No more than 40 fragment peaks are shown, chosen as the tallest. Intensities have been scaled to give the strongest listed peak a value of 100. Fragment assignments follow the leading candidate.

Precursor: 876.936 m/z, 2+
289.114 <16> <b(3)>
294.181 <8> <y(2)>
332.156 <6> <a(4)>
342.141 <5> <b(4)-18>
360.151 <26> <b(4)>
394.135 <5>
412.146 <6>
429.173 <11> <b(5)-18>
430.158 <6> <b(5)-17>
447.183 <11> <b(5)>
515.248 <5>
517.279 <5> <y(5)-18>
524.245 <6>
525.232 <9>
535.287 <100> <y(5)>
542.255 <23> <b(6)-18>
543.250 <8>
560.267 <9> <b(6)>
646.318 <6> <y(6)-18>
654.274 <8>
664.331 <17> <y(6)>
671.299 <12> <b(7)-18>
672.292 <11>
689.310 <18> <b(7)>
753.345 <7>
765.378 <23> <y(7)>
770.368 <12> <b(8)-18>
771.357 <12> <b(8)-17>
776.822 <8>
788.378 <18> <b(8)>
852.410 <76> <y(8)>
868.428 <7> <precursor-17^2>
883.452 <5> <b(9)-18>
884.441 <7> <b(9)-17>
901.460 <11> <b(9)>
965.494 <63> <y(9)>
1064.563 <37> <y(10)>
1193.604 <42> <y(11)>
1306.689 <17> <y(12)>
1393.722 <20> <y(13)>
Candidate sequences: {"SSNASLEVLSTEPGSFK": "firm, 99%"}
Bond coverage: 11 of 16; Stretches of unproven order: S1-N3, P13-S15, F16-K17

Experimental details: Fragmented by HCD. The peptides are synthetic standards.